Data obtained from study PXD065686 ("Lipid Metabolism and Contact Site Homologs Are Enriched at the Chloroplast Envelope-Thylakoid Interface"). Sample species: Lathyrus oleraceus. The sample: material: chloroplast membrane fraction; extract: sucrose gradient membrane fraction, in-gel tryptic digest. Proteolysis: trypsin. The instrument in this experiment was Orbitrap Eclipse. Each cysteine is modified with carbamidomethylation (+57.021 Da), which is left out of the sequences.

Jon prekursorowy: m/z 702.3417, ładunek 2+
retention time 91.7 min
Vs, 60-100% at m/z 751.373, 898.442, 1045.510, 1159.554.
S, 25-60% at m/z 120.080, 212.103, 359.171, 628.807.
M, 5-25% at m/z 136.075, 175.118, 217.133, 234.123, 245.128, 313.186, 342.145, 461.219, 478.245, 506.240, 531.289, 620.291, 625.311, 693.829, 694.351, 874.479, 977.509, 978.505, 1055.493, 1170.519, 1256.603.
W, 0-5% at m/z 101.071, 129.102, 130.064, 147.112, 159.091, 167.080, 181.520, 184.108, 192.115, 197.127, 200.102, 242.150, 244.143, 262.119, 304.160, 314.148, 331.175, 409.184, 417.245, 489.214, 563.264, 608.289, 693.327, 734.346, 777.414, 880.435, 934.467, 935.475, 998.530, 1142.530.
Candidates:
  FPNFFGYNLER: almost certain
Explained intensity: 84% | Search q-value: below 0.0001
Labelled peaks: 175.118 = y1, 304.160 = y2, 417.245 = y3, 531.289 = y4, 694.351 = y5, 751.373 = y6, 898.442 = y7, 1045.510 = y8, 1159.554 = y9, 1256.603 = y10, 628.807 = y10^2, 245.128 = b2, 359.171 = b3, 506.240 = b4, 734.346 = y6-NH3, 880.435 = y7-H2O, 1142.530 = y9-NH3, 620.291 = y10-NH3^2, 342.145 = b3-NH3, 489.214 = b4-NH3, 217.133 = a2, 331.175 = a3, 478.245 = a4, 693.829 = p-NH3^2, 184.108 = internal PN-CO, 212.103 = internal PN, 234.123 = internal NF-CO, 262.119 = internal NF, 409.184 = internal NFF, 563.264 = internal PNFFG, 120.080 = immonium F, 136.075 = immonium Y